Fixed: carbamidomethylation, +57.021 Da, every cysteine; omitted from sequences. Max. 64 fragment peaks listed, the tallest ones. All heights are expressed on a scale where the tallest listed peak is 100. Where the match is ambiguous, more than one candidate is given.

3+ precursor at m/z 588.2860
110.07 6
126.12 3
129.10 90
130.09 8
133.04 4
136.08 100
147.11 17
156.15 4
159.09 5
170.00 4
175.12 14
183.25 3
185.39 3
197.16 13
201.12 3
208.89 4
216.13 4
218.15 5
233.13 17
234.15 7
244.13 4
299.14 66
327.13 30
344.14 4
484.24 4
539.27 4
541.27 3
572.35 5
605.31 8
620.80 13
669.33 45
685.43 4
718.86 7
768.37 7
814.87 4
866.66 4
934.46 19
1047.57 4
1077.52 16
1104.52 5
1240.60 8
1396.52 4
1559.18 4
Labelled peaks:
m/z 147.11: y1
m/z 234.15: y2
m/z 484.24: y4
m/z 1077.52: y10
m/z 539.27: y10 2+
m/z 1240.60: y11
m/z 620.80: y11 2+
m/z 669.33: y12 2+
m/z 718.86: y13 2+
m/z 327.13: b2
m/z 129.10: y1-H2O
m/z 130.09: y1-NH3
m/z 216.13: y2-H2O
m/z 299.14: a2
m/z 136.08: imm. Y
First choice: YYVPYGGPRPESYSK
Chance of being right: 99%
Chemical formula: C83H115N19O24; Calculated monoisotopic mass: 1761.8362 Da; Precursor error: -0.0 ppm; Intensity explained: 71%; Bonds covered: 7 of 14; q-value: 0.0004; Protein's organism: Homo sapiens; Residues the ladder does not order: G6-E11, S12-Y13

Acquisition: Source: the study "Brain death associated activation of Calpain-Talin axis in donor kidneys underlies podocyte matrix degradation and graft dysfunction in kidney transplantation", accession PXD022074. Sample from Homo sapiens. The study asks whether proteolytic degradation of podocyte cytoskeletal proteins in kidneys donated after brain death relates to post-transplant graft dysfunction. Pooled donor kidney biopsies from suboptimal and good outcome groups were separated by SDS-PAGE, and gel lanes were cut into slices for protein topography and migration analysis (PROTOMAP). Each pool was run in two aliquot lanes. The sample: run type: fraction series; material: kidney cortex biopsy, pooled; fraction: gel slice 10. Digestion: trypsin. Instrument for these spectra: Q Exactive HF.